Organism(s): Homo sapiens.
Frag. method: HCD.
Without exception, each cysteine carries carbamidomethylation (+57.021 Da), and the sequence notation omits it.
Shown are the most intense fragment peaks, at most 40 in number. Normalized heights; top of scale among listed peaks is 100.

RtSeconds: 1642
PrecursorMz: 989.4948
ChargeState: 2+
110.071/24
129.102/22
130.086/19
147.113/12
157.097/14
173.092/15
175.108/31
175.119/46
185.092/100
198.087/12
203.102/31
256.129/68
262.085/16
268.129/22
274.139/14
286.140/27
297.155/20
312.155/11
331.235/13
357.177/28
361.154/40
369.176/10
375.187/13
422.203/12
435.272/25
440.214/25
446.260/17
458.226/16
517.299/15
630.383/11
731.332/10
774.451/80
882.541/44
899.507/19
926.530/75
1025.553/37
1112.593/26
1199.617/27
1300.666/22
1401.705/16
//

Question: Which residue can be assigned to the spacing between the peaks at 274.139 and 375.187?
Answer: Observed 101.048, residue mass 101.048, matched to threonine (T).

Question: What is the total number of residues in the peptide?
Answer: It contains 19 residues.

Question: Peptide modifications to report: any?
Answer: No, nothing to report.

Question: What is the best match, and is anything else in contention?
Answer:
1. TTATTTTTSSGGHPLEFLR (confidence 0.99)

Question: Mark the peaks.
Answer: 110.071 = imm H | 173.092 = int. TA | 175.108 = a2 | 175.119 = y1 | 185.092 = b2-H2O | 203.102 = b2 | 256.129 = b3-H2O | 274.139 = b3 | 357.177 = b4-H2O | 375.187 = b4 | 435.272 = y3 | 458.226 = b5-H2O | 774.451 = y6 | 1025.553 = y9 | 1112.593 = y10 | 1199.617 = y11 | 1300.666 = y12 | 1401.705 = y13

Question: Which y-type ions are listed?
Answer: y1, y3, y6, y9, y10, y11, y12 and y13.

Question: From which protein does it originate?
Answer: UV excision repair protein RAD23 homolog B (RAD23B, P54727), residues 262 to 280.

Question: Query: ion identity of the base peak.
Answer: mz=185.092; ion=b2-H2O; description=the first 2 residues (TT), charge 1+ after loss of water

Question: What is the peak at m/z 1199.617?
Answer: The identity of the m/z 1199.617 peak is y11: the last 11 residues (SSGGHPLEFLR), charge 1+.